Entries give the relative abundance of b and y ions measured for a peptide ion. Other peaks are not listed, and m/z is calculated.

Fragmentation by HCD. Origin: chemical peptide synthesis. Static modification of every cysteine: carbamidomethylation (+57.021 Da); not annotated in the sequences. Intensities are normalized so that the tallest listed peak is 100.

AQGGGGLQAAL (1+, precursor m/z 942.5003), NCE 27
132.102 2 y1
200.103 14 b2
203.139 4 y2
257.124 3 b3
274.176 1 y3
314.146 4 b4
371.167 5 b5
402.235 26 y4
428.189 15 b6
515.319 7 y5
541.273 94 b7
572.340 3 y6
669.331 73 b8
686.383 8 y8
740.369 100 b9
743.405 41 y9
811.406 70 b10
871.463 4 y10

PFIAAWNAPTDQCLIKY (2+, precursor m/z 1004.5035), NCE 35
245.128 100 b2
310.176 18 y2
358.213 39 b3
423.260 2 y3
429.250 25 b4
500.287 15 b5
536.344 2 y4
686.366 3 b6
696.375 4 y5
800.409 7 b7
824.433 4 y6
871.446 6 b8
939.460 2 y7
1040.508 1 y8
1137.561 10 y9
1208.598 4 y10
1322.641 2 y11
1508.720 1 y12
1579.757 1 y13

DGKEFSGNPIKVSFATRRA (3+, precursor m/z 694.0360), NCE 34
173.056 4 b2
246.156 4 y2
301.151 12 b3
430.193 32 b4
518.307 2 y9²⁺
577.262 6 b5
623.375 27 y11²⁺
680.396 6 y12²⁺
708.907 29 y13²⁺
752.423 67 y14²⁺
808.442 7 y7
825.957 100 y15²⁺
835.358 3 b8
890.479 85 y16²⁺
907.511 3 y8

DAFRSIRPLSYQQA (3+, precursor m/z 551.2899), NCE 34
187.071 4 b2
218.114 11 y2
334.140 1 b3
423.733 9 b7²⁺
472.259 1 b8²⁺
490.241 2 b4
528.801 11 b9²⁺
572.317 85 b10²⁺
653.849 100 b11²⁺
690.357 2 b6
717.878 98 b12²⁺
768.918 6 y13²⁺
781.907 11 b13²⁺
846.458 1 b7

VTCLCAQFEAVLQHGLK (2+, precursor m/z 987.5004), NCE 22
147.113 10 y1
317.218 29 y3
361.154 11 b3
454.277 28 y4
582.336 37 y5
695.420 46 y6
750.885 9 y13²⁺
794.488 12 y7
833.364 18 b7
865.525 33 y8
887.442 100 y15²⁺
937.966 15 y16²⁺
994.568 33 y9
1141.636 54 y10
1180.513 12 b10
1269.695 30 y11
1279.581 32 b11
1340.732 49 y12
1500.763 58 y13

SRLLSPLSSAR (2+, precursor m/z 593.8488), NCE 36
175.119 92 y1
244.140 40 b2
246.156 9 y2
315.682 3 y6²⁺
327.700 11 b6²⁺
333.188 11 y3
357.224 9 b3
384.242 5 b7²⁺
420.220 16 y4
470.309 14 b4
533.304 9 y5
550.333 12 y10²⁺
557.341 45 b5
630.357 88 y6
717.389 100 y7
767.477 25 b7
830.473 82 y8
854.509 17 b8
941.541 15 b9
943.557 96 y9
1012.579 24 b10

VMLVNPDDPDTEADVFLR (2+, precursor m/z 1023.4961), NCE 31
175.119 12 y1
231.116 69 b2
288.203 3 y2
344.200 63 b3
435.271 10 y3
443.269 10 b4
534.340 22 y4
557.312 4 b5
581.791 6 y10²⁺
649.367 3 y5
720.404 9 y6
745.344 18 y13²⁺
802.365 6 y14²⁺
849.446 6 y7
950.494 21 y8
1065.521 5 y9
1162.574 100 y10
1277.601 18 y11
1392.628 10 y12
1489.681 77 y13
1603.724 24 y14
1702.792 6 y15

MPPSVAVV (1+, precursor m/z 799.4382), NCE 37
217.155 6 y2
229.101 100 b2
326.153 95 b3
413.185 30 b4
512.254 19 b5
583.291 42 b6
668.398 96 y7
682.359 9 b7

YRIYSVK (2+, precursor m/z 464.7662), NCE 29
147.113 100 y1
246.181 11 y2
320.172 6 b2
333.213 6 y3
342.179 5 b5²⁺
433.256 1 b3
496.277 2 y4
596.319 12 b4
609.361 3 y5
683.351 60 b5
782.420 49 b6

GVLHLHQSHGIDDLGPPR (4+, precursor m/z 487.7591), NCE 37
157.097 5 b2
175.119 25 y1
185.116 12 y3²⁺
213.627 6 y4²⁺
272.172 39 y2
369.224 46 y3
407.240 11 b4
426.246 100 y4
432.227 2 b12³⁺
441.738 1 y8²⁺
470.569 2 b13³⁺
505.270 7 b9²⁺
520.324 11 b5
533.781 21 b10²⁺
539.330 11 y5
590.323 3 b11²⁺
647.836 11 b12²⁺
654.357 6 y6
657.383 5 b6
705.350 34 b13²⁺
769.384 6 y7
771.395 2 y14²⁺
785.442 5 b7
872.474 2 b8
939.489 2 y9
1163.580 1 y11
1291.639 1 y12

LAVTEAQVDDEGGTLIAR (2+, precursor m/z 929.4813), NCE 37
175.119 46 y1
185.128 100 b2
246.156 32 y2
284.197 18 b3
359.240 17 y3
385.245 12 b4
472.324 13 y4
514.287 7 b5
573.372 6 y5
585.324 6 b6
630.393 11 y6
687.415 67 y7
713.383 2 b7
816.457 93 y8
931.484 65 y9
1046.511 86 y10
1145.580 70 y11
1273.638 39 y12
1344.675 61 y13
1473.718 22 y14
1574.766 22 y15